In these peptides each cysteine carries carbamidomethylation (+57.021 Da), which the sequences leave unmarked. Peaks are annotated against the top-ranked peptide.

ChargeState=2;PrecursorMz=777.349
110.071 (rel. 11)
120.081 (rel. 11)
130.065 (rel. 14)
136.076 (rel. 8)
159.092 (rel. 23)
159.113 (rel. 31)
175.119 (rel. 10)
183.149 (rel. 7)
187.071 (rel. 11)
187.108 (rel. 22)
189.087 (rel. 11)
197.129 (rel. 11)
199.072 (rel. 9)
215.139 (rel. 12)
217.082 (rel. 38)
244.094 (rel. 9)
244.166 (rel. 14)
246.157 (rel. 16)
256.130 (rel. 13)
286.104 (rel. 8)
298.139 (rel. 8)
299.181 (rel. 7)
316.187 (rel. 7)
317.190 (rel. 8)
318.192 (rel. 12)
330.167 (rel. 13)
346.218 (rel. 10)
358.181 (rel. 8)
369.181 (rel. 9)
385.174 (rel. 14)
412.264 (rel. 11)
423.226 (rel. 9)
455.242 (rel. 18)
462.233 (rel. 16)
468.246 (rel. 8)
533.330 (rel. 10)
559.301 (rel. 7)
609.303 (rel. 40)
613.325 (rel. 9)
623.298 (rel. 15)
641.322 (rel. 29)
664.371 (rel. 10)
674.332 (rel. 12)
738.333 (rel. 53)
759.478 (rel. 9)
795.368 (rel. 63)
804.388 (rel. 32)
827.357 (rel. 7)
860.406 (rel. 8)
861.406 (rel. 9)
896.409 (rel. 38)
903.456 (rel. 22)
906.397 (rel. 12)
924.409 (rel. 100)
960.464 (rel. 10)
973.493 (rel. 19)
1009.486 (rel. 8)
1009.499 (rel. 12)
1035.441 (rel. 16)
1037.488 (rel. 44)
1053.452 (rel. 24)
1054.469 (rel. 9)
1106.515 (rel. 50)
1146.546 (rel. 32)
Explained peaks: 455.242 -> b4, 641.322 -> b5, 804.388 -> b6, 903.456 -> b7, 1146.546 -> b10, 613.325 -> a5, 110.071 -> Imm-H, 120.081 -> Imm-F, 136.076 -> Imm-Y, 159.092 -> Imm-W
Plausible peptides:
1) AFVHWYVGEGMEE (0.65)
2) other (0.35)
Precursor neutral mass: 1552.683 Da

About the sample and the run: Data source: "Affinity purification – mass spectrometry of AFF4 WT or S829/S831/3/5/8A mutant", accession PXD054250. The origin of the sample is Homo sapiens. Recorded for this sample: strain: HEK293T; material: cells; treatment: insulin; dose: 100 nM; time: 30 min; extract: anti-FLAG immunoprecipitation. Proteins were subjected to digestion with trypsin. Data acquired on Orbitrap Fusion Lumos. The peak lists were processed by MaxQuant, which moves fragments of known charge to their 1+ m/z.